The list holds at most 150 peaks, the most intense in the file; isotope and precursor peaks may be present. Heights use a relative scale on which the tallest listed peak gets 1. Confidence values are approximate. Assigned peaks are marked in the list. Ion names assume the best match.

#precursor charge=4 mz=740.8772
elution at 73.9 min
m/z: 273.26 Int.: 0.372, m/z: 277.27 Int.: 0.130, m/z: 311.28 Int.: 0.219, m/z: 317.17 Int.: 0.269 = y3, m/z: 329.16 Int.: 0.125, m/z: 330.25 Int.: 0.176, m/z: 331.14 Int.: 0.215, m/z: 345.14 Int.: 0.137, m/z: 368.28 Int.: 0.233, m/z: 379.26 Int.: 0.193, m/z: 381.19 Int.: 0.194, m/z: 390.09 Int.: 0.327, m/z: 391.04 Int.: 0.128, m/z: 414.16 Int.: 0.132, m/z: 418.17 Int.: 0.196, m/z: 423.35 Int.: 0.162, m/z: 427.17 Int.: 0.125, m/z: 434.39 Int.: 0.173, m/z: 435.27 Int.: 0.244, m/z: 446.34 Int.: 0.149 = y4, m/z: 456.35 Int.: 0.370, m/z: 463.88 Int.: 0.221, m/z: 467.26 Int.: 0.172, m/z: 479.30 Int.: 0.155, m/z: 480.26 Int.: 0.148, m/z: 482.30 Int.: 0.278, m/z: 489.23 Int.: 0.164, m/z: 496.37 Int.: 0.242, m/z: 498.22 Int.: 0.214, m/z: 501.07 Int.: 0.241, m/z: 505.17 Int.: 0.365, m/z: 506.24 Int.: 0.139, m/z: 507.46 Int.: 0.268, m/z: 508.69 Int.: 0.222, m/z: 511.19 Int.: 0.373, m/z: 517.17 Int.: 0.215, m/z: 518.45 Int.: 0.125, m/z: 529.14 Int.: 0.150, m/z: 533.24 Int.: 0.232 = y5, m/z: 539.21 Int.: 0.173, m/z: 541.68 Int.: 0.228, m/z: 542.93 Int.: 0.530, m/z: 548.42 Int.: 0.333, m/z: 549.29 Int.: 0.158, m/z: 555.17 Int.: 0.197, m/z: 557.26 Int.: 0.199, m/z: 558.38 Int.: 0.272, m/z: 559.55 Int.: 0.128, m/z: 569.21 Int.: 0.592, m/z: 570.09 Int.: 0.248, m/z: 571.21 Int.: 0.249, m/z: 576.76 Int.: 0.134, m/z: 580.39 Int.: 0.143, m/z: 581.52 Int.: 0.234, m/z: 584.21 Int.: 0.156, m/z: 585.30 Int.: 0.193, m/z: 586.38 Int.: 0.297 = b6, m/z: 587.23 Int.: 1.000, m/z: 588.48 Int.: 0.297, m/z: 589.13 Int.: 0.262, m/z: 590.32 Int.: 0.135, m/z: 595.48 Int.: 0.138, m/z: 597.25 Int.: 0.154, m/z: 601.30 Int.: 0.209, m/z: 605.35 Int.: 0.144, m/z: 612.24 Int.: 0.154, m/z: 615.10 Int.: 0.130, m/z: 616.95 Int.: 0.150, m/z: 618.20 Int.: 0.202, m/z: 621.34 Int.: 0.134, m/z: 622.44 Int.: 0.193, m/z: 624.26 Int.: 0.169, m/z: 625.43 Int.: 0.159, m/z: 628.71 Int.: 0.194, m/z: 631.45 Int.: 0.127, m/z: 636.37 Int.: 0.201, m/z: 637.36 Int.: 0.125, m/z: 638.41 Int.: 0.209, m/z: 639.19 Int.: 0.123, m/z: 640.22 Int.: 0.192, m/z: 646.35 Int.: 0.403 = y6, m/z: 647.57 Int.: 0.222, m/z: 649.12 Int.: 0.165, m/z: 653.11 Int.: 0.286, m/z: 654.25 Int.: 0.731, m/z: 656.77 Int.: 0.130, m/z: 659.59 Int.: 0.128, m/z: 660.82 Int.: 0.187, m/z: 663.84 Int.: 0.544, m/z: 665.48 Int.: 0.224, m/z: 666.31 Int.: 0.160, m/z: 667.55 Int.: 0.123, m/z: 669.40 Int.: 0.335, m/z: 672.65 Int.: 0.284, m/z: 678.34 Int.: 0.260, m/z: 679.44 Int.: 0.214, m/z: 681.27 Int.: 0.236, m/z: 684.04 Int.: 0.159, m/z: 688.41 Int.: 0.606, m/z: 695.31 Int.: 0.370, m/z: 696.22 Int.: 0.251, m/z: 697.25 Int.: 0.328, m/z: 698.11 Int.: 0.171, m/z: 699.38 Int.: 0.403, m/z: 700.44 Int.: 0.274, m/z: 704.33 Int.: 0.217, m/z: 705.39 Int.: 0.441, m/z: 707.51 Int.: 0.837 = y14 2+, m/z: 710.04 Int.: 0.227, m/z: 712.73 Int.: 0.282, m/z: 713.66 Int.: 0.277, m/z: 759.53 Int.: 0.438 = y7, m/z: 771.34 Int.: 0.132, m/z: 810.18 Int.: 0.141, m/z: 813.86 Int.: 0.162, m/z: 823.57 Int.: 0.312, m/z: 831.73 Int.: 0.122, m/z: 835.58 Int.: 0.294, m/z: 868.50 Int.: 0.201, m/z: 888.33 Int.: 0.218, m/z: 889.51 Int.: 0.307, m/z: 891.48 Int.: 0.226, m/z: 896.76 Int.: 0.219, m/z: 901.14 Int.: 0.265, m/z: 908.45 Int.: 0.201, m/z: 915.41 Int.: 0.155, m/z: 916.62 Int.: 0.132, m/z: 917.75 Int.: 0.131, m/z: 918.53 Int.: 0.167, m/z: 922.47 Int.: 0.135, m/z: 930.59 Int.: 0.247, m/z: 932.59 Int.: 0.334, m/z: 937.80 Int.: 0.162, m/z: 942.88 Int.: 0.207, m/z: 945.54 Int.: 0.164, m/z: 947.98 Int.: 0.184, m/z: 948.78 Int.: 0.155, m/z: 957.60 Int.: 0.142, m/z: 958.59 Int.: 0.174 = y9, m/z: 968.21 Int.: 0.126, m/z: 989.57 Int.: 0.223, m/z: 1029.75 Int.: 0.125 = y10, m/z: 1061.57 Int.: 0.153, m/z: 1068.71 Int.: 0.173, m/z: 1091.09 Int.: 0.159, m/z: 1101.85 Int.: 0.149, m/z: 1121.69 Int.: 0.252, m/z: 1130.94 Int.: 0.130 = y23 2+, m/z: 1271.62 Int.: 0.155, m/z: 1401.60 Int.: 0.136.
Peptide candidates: {"EVASQANDQAGDGTTTATVLAQAIISEGLK selected as M+1": "80%"}
Measured neutral mass: 2959.480 Da (M+1 peak)

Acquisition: Digestion was done with trypsin. Acquisition was done on LTQ Orbitrap XL ETD. Fragments were measured at unit resolution, so match them within 0.5 m/z.